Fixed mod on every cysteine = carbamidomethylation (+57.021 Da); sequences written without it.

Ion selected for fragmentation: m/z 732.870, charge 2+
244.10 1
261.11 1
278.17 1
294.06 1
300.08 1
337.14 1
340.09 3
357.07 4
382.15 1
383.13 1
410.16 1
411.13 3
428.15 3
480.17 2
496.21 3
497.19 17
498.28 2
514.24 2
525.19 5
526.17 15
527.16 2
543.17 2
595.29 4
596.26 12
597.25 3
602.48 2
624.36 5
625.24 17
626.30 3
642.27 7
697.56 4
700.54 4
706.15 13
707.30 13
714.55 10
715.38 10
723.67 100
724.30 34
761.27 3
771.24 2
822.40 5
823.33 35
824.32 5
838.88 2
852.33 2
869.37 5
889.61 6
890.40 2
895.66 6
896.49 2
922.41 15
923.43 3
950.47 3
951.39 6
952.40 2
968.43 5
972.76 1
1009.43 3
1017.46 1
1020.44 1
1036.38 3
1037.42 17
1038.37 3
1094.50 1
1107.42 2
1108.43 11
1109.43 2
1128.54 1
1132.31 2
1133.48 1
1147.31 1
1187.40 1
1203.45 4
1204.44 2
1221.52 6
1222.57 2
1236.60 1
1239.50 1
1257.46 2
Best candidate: QDLADVVQVCEGK[+4.0251]
Confidence: 99%
Modifications: a SILAC label on K13; Formula: C60H97[2H]4N17O23S; Monoisotopic mass: 1463.7228 Da; Backbone bonds with an ion: 10 of 12; Observed mass: 1463.725 Da
Ions assigned: y3 at 337.14; y4 at 497.19; y5 at 596.26; y6 at 724.30; y7 at 823.33; y8 at 922.41; y9 at 1037.42; y10 at 1108.43; y11 at 1221.52; b3 at 357.07; b4 at 428.15; b5 at 543.17; b6 at 642.27; b8 at 869.37; b9 at 968.43; b11 at 1257.46; b3-NH3 at 340.09; b4-NH3 at 411.13; b5-H2O at 525.19; b5-NH3 at 526.17; b6-H2O at 624.36; b6-NH3 at 625.24; b8-NH3 at 852.33; b9-H2O at 950.47; b9-NH3 at 951.39; prec-H2O 2+ at 723.67; y4 13C at 498.28; b5-NH3 13C at 527.16; y5 13C at 597.25; b6-NH3 13C at 626.30; y7 13C at 824.32; y8 13C at 923.43; b9-NH3 13C at 952.40; y9 13C at 1038.37; y10 13C at 1109.43; y11 13C at 1222.57

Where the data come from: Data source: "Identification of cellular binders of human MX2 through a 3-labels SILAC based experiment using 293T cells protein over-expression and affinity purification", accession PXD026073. The sample under study is from Homo sapiens. The sample: strain: 293T; material: cell lysate; extract: streptavidin affinity purification. Protein cleavage by trypsin. Instrument: LTQ Orbitrap Velos. Fragment m/z values are accurate only to about 0.5.